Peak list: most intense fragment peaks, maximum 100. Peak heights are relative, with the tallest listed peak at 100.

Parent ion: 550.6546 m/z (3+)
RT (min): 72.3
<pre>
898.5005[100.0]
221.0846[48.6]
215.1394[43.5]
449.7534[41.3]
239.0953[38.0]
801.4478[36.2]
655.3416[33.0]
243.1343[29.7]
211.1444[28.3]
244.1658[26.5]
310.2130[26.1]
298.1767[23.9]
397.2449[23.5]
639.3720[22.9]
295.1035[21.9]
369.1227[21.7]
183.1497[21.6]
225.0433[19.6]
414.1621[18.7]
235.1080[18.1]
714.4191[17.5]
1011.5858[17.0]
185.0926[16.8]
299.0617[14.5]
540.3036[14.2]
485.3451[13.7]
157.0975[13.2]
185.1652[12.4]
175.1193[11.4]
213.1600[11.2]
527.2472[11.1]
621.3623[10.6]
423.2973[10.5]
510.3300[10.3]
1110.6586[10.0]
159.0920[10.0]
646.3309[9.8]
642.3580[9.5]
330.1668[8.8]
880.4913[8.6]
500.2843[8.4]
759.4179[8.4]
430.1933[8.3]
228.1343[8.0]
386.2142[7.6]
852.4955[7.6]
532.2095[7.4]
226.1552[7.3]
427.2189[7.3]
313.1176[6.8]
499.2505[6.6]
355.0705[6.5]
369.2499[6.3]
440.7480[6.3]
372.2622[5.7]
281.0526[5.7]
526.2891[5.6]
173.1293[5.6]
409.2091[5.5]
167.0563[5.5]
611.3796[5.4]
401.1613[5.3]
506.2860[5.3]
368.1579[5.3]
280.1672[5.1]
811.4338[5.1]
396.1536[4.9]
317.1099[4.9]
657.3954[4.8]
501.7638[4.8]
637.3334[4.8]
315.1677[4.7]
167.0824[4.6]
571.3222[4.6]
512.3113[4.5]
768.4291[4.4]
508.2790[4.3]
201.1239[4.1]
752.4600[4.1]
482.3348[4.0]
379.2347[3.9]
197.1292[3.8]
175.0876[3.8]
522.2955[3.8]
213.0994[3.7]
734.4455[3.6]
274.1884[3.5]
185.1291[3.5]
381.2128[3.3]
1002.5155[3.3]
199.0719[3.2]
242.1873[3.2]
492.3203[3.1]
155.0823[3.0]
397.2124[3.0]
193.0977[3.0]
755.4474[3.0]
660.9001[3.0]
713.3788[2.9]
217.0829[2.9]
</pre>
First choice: LESPIVLPSGGDLKPK
How sure: high
Molecular formula: C75H128N18O23; Precursor mass error: +1.2 ppm; Explained intensity: 50%; Backbone bonds with an ion: 12 of 15; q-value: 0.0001; Protein: Uncharacterized protein (CHLRE_13g576760v5, A0A2K3D023); Protein positions: 38-53; Measured neutral mass: 1648.942 Da
Peaks accounted for:
898.5005  y9
215.1394  a2
449.7534  y9^2+
801.4478  y8
243.1343  b2
244.1658  y2
310.2130  int. PIV
298.1767  int. SPI
397.2449  int. SPIV
639.3720  b6
414.1621  int. PSGGD
714.4191  y7
1011.5858  y10
540.3036  b5
485.3451  y4
527.2472  int. PSGGDL
621.3623  b6-H2O
423.2973  int. PIVL
1110.6586  y11
330.1668  b3
880.4913  y9-H2O
226.1552  y2-H2O
427.2189  b4
440.7480  y9-H2O^2+
372.2622  y3
409.2091  b4-H2O
611.3796  a6
280.1672  int. SPI-H2O
317.1099  int. SGGD
657.3954  y6
512.3113  a5
752.4600  b7
522.2955  b5-H2O
734.4455  b7-H2O
660.9001  y13^2+

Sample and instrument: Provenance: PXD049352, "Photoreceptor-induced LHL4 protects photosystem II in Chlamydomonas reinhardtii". Sample origin: Chlamydomonas reinhardtii. Digestion protease: trypsin. Measured on Orbitrap Exploris 480.